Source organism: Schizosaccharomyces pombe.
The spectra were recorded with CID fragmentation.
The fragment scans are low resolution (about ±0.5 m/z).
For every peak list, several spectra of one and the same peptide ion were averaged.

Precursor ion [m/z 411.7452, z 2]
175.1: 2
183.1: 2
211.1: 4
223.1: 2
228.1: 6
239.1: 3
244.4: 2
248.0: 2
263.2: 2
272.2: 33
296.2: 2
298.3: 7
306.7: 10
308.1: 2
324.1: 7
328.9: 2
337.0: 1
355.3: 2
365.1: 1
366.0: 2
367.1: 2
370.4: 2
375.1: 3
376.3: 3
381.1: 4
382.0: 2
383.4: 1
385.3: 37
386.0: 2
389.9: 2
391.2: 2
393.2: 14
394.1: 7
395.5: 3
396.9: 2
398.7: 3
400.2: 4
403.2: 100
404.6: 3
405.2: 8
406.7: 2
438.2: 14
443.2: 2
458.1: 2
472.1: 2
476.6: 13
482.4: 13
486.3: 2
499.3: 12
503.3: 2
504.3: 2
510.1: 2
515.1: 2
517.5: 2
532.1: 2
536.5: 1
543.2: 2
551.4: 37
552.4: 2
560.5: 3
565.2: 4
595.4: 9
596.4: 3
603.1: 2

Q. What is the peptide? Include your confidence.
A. Q[Gln->pyro-Glu]VLNLPR - 0.95

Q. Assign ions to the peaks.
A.
403.2  precursor-H2O++
551.4  b5
385.3  y3
272.2  y2
438.2  b4
499.3  y4
306.7  y5++
595.4  y5-NH3
324.1  b3
211.1  b2
596.4  y5-NH3 13C
175.1  y1
552.4  b5 13C